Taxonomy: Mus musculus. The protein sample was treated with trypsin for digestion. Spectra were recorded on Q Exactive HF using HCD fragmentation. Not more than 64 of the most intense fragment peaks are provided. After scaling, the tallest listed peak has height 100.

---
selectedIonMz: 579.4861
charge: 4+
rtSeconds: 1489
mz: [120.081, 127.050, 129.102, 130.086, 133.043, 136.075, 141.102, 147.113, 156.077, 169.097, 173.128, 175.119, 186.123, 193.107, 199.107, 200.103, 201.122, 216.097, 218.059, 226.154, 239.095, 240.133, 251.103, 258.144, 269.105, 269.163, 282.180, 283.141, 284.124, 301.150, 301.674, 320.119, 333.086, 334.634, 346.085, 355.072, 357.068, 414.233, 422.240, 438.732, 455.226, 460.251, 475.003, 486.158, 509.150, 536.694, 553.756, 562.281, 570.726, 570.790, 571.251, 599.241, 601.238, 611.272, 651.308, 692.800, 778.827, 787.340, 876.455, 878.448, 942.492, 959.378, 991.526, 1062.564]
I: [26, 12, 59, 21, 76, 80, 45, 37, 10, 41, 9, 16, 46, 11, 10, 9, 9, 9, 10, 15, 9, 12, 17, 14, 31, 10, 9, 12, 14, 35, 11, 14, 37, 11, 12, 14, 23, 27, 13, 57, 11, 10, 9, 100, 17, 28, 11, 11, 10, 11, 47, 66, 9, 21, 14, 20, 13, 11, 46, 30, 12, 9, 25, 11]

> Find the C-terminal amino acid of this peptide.
K = lysine.

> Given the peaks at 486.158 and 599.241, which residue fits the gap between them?
For a gap of 113.083, the match is leucine or isoleucine (L/I), with residue mass 113.084.

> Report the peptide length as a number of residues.
19 residues.

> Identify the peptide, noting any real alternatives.
HMC(+57.02)GLC(+57.02)GDYN(+0.98)DDPKNDFQK
ID confidence: 98%

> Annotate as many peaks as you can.
F immonium at 120.08, y1-H2O at 129.10, y1-NH3 at 130.09, C(cam) immonium at 133.04, Y immonium at 136.08, y1 at 147.11, y2-NH3 at 258.14, b2 at 269.11, int C(+57.02)GD at 333.09, int N(+0.98)DD at 346.09, y3 at 422.24, y7(2+) at 438.73, int DPKN at 455.23, b4 at 486.16, int DYN(+0.98)D at 509.15, y9(2+) at 553.76, a5 at 571.25, b5 at 599.24, y10(2+) at 611.27, y5 at 651.31, y11(2+) at 692.80, y13(2+) at 778.83, y7 at 876.46